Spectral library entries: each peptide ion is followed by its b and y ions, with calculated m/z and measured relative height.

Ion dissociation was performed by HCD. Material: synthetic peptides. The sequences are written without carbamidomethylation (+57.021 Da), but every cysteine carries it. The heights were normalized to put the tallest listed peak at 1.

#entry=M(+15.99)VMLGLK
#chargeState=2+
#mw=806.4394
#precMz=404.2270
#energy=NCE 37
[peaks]
	147.113 ... 1.00 = y1
	247.111 ... 0.18 = b2
	260.197 ... 0.30 = y2
	317.218 ... 0.80 = y3
	378.152 ... 0.13 = b3
	430.302 ... 0.51 = y4
	561.343 ... 0.44 = y5
	660.411 ... 0.10 = y6

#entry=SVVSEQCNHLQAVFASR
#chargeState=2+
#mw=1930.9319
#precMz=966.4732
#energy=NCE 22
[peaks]
	175.119 ... 0.22 = y1
	187.108 ... 0.14 = b2
	262.151 ... 0.30 = y2
	286.176 ... 0.08 = b3
	333.188 ... 0.32 = y3
	480.257 ... 0.96 = y4
	502.251 ... 0.07 = b5
	579.325 ... 0.32 = y5
	630.309 ... 0.11 = b6
	650.362 ... 0.53 = y6
	715.852 ... 0.30 = y12²⁺
	778.421 ... 0.68 = y7
	780.373 ... 0.15 = y13²⁺
	790.340 ... 0.08 = b7
	823.889 ... 1.00 = y14²⁺
	873.423 ... 0.79 = y15²⁺
	891.505 ... 0.49 = y8
	1028.564 ... 0.35 = y9
	1041.442 ... 0.24 = b9
	1142.607 ... 0.30 = y10
	1154.526 ... 0.36 = b10
	1282.584 ... 0.33 = b11
	1302.637 ... 0.30 = y11
	1353.622 ... 0.21 = b12
	1430.696 ... 0.20 = y12
	1452.690 ... 0.47 = b13
	1599.758 ... 0.18 = b14
	1646.770 ... 0.15 = y14
	1670.796 ... 0.14 = b15
	1757.828 ... 0.07 = b16

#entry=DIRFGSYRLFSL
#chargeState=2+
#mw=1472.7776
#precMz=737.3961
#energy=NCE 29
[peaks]
	132.102 ... 0.01 = y1
	219.134 ... 0.02 = y2
	229.118 ... 0.01 = b2
	366.202 ... 0.01 = y3
	385.219 ... 0.02 = b3
	498.257 ... 0.02 = b8²⁺
	532.288 ... 0.01 = b4
	554.799 ... 0.01 = b9²⁺
	623.341 ... 0.08 = y10²⁺
	628.333 ... 0.01 = b10²⁺
	635.388 ... 0.01 = y5
	671.849 ... 0.02 = b11²⁺
	676.341 ... 0.01 = b6
	679.883 ... 1.00 = y11²⁺
	798.451 ... 0.01 = y6
	839.405 ... 0.01 = b7
	885.483 ... 0.01 = y7
	942.504 ... 0.02 = y8
	1089.573 ... 0.04 = y9

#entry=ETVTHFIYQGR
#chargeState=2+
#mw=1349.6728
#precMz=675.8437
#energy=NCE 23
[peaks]
	175.119 ... 0.21 = y1
	231.098 ... 0.13 = b2
	232.140 ... 0.12 = y2
	360.199 ... 0.11 = y3
	431.214 ... 0.17 = b4
	460.741 ... 0.56 = y7²⁺
	511.264 ... 0.76 = y8²⁺
	523.262 ... 0.42 = y4
	560.799 ... 0.56 = y9²⁺
	568.273 ... 0.29 = b5
	611.322 ... 0.28 = y10²⁺
	636.346 ... 0.47 = y5
	715.341 ... 0.26 = b6
	783.415 ... 1.00 = y6
	828.425 ... 0.22 = b7
	920.474 ... 0.63 = y7
	1021.521 ... 0.43 = y8
	1119.547 ... 0.16 = b9
	1120.590 ... 0.12 = y9

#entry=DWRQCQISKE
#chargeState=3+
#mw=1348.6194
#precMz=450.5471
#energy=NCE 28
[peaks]
	148.060 ... 0.23 = y1
	229.611 ... 0.04 = b3²⁺
	238.639 ... 0.04 = y4²⁺
	276.155 ... 0.35 = y2
	293.640 ... 0.10 = b4²⁺
	302.114 ... 0.23 = b2
	363.187 ... 0.83 = y3
	373.656 ... 0.18 = b5²⁺
	437.685 ... 0.09 = b6²⁺
	446.713 ... 0.01 = y7²⁺
	458.215 ... 0.18 = b3
	476.271 ... 0.58 = y4
	494.227 ... 0.02 = b7²⁺
	524.764 ... 1.00 = y8²⁺
	537.743 ... 0.01 = b8²⁺
	586.273 ... 0.21 = b4
	601.790 ... 0.01 = b9²⁺
	604.330 ... 0.12 = y5
	617.803 ... 0.10 = y9²⁺
	746.304 ... 0.14 = b5
	764.361 ... 0.05 = y6
	874.362 ... 0.13 = b6
	892.419 ... 0.01 = y7
	987.447 ... 0.02 = b7
	1074.479 ... 0.01 = b8

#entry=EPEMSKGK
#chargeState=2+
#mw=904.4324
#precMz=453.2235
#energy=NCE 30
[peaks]
	147.113 ... 1.00 = y1
	204.134 ... 0.22 = y2
	227.103 ... 0.02 = b2
	332.229 ... 0.10 = y3
	340.176 ... 0.04 = y6²⁺
	388.702 ... 0.09 = y7²⁺
	419.261 ... 0.38 = y4
	550.302 ... 0.25 = y5
	679.344 ... 0.18 = y6
	759.334 ... 0.44 = b7